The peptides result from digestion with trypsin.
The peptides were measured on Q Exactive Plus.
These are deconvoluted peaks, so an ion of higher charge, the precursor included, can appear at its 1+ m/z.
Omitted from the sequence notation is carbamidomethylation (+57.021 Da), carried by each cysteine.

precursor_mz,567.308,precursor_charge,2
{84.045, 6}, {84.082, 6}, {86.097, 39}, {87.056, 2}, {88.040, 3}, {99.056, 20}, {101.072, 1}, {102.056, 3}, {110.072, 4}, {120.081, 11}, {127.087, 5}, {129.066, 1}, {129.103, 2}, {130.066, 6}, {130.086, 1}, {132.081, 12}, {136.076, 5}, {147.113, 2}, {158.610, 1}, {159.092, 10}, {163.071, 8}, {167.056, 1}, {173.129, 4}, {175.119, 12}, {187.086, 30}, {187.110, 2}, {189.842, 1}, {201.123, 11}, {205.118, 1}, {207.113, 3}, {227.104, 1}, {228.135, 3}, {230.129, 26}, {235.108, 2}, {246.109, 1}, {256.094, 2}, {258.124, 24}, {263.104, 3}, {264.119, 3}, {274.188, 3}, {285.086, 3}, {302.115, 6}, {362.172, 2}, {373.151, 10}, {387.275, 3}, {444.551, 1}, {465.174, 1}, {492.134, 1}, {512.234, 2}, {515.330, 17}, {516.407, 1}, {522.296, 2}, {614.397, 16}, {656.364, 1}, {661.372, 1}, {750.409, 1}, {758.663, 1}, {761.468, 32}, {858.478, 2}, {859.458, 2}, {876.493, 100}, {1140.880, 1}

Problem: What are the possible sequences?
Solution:
1. AWDFVQLVR 0.99

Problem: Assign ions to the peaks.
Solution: 876.49 is y7, 86.10 is imm L/I, 761.47 is y6, 230.13 is a2, 258.12 is b2, 515.33 is y4, 614.40 is y5, 175.12 is y1, 120.08 is imm F, 373.15 is b3, 159.09 is imm W, 302.12 is internal WD, 84.05 is imm Q-NH3, 387.28 is y3, 263.10 is internal DF, 274.19 is y2, 228.14 is internal VQ, 88.04 is imm D, 235.11 is internal DF-CO, 858.48 is y7-H2O, 362.17 is internal DFV, 101.07 is imm Q

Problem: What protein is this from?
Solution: 4-hydroxybenzoate octaprenyltransferase (ubiA, Q9HTK0), residues 16 to 24.

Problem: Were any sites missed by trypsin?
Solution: No missed sites.

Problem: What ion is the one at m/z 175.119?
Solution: The peak at m/z 175.119 is y1: the last residue (R), charge 1+.